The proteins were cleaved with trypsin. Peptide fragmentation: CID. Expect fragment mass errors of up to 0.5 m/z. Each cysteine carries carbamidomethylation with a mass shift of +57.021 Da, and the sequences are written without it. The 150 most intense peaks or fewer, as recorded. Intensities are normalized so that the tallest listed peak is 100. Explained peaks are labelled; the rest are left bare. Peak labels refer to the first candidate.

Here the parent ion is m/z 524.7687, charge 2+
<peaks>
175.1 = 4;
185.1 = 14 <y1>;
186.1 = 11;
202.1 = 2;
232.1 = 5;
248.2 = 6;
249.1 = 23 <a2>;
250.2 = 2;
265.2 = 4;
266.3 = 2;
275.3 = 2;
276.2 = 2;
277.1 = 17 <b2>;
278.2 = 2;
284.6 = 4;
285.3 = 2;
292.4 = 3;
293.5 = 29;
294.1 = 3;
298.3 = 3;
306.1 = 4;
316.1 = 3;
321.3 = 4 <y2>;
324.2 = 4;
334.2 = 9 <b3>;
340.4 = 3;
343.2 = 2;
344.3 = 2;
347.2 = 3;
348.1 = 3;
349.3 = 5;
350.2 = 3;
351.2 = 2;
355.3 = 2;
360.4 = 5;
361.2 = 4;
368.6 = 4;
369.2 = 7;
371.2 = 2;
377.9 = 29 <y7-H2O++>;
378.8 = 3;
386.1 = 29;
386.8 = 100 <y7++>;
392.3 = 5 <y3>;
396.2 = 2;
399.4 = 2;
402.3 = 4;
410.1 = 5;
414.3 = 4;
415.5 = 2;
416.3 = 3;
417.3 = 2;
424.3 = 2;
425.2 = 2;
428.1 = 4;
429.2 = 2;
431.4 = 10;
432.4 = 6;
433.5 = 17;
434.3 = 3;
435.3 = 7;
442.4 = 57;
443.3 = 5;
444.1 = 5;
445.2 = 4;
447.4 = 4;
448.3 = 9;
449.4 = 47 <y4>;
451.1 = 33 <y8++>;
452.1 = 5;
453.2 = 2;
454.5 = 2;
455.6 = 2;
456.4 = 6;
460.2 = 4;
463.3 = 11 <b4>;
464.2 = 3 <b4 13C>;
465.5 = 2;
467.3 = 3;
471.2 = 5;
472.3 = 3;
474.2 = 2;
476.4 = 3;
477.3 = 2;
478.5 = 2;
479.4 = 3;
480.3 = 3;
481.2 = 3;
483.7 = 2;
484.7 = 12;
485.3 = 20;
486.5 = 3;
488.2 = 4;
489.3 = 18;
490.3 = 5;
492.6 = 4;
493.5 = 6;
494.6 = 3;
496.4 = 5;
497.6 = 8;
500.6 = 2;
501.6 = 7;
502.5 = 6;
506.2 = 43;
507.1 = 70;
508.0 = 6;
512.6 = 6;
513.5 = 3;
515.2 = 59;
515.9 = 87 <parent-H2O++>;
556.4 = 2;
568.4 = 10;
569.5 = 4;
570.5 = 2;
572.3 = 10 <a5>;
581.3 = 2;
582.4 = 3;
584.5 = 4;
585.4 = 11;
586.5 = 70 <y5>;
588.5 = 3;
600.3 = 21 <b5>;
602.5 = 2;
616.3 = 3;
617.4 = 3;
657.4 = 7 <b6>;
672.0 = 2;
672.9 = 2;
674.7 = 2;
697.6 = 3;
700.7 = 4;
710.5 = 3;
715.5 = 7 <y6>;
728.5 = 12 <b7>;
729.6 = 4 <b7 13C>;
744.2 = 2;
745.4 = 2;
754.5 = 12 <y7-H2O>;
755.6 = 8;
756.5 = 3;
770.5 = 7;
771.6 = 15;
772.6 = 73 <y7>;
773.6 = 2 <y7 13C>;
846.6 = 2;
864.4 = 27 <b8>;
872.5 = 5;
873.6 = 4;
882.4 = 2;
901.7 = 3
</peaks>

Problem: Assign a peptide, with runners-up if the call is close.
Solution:
1. FEGEHGAK[Label:13C(6)15N(2)]R[Label:13C(6)15N(4)]	almost certain, 99%

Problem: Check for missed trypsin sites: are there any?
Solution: None were missed.

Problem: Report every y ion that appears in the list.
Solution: y1, y2, y3, y4, y5, y6, y7 and y8.